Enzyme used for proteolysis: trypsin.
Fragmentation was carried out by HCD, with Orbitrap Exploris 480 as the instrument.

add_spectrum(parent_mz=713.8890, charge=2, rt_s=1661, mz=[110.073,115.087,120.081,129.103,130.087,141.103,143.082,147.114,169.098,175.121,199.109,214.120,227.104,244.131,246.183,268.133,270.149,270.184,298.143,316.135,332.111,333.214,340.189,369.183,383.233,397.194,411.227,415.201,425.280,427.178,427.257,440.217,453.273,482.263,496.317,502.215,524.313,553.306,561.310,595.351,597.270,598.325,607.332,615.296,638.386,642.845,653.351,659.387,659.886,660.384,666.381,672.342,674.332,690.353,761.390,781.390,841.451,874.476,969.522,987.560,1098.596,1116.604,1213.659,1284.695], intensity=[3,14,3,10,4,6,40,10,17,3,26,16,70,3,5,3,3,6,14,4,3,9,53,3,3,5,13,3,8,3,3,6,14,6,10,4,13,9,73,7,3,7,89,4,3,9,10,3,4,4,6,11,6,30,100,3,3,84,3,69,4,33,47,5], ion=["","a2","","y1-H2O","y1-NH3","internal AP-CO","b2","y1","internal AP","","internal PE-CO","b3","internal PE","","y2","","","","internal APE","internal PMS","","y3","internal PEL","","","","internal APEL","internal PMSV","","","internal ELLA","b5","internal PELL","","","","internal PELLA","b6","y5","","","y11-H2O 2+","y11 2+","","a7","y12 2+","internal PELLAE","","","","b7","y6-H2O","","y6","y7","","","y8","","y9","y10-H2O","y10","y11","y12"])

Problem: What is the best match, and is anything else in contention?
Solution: AAAPELLAEPMSVK (0.99)

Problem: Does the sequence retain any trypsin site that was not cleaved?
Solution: The peptide contains none.

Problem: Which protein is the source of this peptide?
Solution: Antibiotic biosynthesis monooxygenase (C3Y92_04855, A0A4P6HHV5, Solidesulfovibrio carbinolicus), residues 80 to 93.

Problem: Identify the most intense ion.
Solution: The ion y7 gives the peak at m/z 761.390; it corresponds to the last 7 residues (AEPMSVK), charge 1+.